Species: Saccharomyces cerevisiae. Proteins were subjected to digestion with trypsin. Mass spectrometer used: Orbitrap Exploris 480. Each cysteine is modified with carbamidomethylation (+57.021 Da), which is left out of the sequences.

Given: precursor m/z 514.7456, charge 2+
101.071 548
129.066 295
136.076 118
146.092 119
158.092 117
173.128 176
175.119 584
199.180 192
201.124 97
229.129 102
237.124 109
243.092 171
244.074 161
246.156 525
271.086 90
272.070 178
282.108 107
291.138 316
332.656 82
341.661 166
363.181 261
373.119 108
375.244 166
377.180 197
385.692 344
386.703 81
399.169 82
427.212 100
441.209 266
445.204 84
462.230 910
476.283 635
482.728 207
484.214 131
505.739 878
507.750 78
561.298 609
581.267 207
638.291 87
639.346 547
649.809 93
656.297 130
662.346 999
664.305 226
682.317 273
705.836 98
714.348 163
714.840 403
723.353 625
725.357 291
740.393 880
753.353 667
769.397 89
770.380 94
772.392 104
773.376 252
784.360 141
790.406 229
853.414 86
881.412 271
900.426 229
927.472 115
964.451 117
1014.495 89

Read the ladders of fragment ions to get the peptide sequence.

For precursor m/z 514.7456 and charge 2+: neutral mass 1027.477 Da.

y ladder as read from the C-terminus, with water plus a proton (19.018) as the base:
y1 175.119: +156.101 = R
y(n) 476.283: +301.164 = a gap, left open
y(n) 639.346: +163.063 = Y
y(n) 740.393: +101.047 = T
y(n) 900.426: +160.033 = C(+57.02)
The last y ion falls 128.06 short of MH+, which corresponds to Q

These singly charged ions give only part of the sequence: QCTY(301.164 Da)R.

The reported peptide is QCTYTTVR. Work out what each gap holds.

301.164 Da is TTV, whose residues add up to 301.164.
The peptide's calculated mass is 1027.476 Da.

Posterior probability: 0.99
Assigned peaks:
y1 175.12
y4 476.28
y5 639.35
y6 740.39
y7 900.43
y1-NH3 158.09
b2-H2O 271.09
b2-NH3 272.07
b3-NH3 373.12
a1 101.07
prec-H2O²⁺ 505.74
immonium Y 136.08